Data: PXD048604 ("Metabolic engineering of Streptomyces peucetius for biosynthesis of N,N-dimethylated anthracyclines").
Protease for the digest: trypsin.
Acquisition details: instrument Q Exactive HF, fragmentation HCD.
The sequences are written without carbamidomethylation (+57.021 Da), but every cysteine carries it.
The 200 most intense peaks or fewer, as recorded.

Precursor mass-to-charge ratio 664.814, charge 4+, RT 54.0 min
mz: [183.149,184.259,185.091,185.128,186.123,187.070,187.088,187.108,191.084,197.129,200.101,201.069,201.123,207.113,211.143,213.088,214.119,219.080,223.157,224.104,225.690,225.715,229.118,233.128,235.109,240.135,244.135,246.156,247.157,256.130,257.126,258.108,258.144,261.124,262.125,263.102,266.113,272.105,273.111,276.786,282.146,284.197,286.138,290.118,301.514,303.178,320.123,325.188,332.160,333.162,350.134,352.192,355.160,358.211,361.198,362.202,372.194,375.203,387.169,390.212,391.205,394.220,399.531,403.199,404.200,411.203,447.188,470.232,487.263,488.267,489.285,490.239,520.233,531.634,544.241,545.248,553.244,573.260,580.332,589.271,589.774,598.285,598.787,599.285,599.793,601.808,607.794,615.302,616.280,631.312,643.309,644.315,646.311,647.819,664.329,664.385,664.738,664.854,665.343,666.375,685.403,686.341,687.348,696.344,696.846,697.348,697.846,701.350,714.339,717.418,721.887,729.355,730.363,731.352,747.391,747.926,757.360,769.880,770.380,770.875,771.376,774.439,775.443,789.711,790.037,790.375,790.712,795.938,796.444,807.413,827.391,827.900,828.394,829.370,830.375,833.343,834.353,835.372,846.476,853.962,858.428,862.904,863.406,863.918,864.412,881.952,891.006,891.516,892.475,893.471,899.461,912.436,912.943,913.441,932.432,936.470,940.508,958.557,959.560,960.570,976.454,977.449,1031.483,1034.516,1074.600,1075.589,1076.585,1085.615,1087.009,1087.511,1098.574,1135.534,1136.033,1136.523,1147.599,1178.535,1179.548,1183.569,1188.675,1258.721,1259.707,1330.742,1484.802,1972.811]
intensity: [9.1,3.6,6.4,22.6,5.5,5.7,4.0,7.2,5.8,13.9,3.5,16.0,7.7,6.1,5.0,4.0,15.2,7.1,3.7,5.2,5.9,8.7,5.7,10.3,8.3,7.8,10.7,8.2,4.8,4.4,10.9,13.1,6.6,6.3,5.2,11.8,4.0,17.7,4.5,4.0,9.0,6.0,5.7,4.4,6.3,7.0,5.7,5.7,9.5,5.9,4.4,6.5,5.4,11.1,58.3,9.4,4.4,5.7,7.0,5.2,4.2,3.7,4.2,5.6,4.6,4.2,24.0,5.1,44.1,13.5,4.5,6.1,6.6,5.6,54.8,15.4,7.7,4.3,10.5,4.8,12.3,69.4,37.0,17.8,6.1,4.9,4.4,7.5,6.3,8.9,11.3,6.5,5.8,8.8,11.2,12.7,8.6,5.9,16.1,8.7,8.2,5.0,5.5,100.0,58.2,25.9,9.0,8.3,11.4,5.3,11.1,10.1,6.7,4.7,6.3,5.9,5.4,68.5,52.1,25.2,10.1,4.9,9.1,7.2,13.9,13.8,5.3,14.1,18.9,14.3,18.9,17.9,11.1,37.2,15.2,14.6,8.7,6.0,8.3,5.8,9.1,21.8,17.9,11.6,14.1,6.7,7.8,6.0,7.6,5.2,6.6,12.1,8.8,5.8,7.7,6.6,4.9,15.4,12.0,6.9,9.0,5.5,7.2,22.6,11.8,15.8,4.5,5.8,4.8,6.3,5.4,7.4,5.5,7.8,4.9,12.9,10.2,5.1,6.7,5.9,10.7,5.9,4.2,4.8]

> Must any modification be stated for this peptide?
No, there is none to report.

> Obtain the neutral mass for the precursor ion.
The expression (m/z − 1.00728) × 4 evaluates to 2655.227 Da.

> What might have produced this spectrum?
MSAPPSFDVADFPVPHGREEEWR
Estimated probability: 0.99

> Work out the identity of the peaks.
191.084 = a2, 201.069 = b2-H2O, 219.080 = b2, 256.130 = int(SAP), 272.105 = b3-H2O, 273.111 = b3-H2O isotope, 282.146 = int(PPS), 286.138 = int(DVA), 290.118 = b3, 332.160 = int(PSF), 350.134 = int(SFD), 361.198 = y2, 362.202 = y2 isotope, 387.169 = b4, 447.188 = int(PSFD), 490.239 = y3, 544.241 = int(PPSFD), 545.248 = int(PPSFD) isotope, 553.244 = b6-H2O, 589.271 = y9-H2O^2, 589.774 = y9-NH3^2, 598.285 = y9^2, 598.787 = y9^2 isotope, 599.285 = y9^2 2nd isotope, 599.793 = y9^2 3rd isotope, 643.309 = int(PPSFDV), 644.315 = int(PPSFDV) isotope, 647.819 = y10^2, 687.348 = y11-H2O^2, 696.344 = y11^2, 696.846 = y11^2 isotope, 697.348 = y11^2 2nd isotope, 697.846 = y11^2 3rd isotope, 757.360 = y19^3, 769.880 = y12^2, 770.380 = y12^2 isotope, 770.875 = y12^2 2nd isotope, 771.376 = y12^2 3rd isotope, 789.711 = y20^3, 827.391 = y13^2, 827.900 = y13^2 isotope, 828.394 = y13^2 2nd isotope, 833.343 = b8, 834.353 = b8 isotope, 862.904 = y14^2, 863.406 = y14^2 isotope, 912.436 = y15^2, 912.943 = y15^2 isotope, 913.441 = y15^2 2nd isotope, 1087.009 = y18^2, 1087.511 = y18^2 isotope, 1135.534 = y19^2, 1136.033 = y19^2 isotope, 1178.535 = y9-NH3, 1179.548 = y9-NH3 isotope

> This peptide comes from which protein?
Fe-S cluster assembly protein SufD (sufD, A0ABY6I6X3), residues 29 to 51.